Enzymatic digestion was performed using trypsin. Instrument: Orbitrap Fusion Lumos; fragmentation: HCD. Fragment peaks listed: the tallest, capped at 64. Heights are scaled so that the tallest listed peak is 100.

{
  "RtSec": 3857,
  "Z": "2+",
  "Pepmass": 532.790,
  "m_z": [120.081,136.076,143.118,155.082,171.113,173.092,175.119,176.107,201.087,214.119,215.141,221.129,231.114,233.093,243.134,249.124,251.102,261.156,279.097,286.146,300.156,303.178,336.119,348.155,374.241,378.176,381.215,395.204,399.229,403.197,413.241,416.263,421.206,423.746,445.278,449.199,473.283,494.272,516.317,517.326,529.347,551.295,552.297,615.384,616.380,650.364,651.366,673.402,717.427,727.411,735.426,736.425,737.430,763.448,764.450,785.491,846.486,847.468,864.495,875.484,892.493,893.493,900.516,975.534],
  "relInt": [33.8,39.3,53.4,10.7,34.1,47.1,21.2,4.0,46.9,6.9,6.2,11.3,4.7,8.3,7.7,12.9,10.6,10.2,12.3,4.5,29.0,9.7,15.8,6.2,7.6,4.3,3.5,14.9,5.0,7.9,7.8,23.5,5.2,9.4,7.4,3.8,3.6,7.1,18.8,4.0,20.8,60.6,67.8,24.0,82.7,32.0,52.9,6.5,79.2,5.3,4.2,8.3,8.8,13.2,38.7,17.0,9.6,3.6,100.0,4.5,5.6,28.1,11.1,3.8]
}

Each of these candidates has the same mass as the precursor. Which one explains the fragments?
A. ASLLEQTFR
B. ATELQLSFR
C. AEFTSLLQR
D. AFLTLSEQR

The peptide is AEFTSLLQR (C). Counting the matched b and y ions gives 2 for A, 5 for B, 10 for C and 3 for D.

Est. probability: 99%
Marked peaks: 175.12 = y1 | 303.18 = y2 | 416.26 = y3 | 529.35 = y4 | 616.38 = y5 | 717.43 = y6 | 864.50 = y7 | 201.09 = b2 | 348.16 = b3 | 449.20 = b4 | 846.49 = y7-H2O | 847.47 = y7-NH3 | 423.75 = y7-H2O²⁺ | 975.53 = y8-H2O | 173.09 = a2 | 421.21 = a4 | 221.13 = internal FT-CO | 231.11 = internal FT-H2O | 249.12 = internal FT | 120.08 = Imm-F
Further peaks fit a co-eluting peptide: GLELVGVGYR/2 at m/z 531.80, with 171.11 = b2 | 300.16 = b3 | 395.20 = y3 | 413.24 = b4 | 494.27 = y4 | 551.30 = y5 | 650.36 = y6 | 763.45 = y7 | 892.49 = y8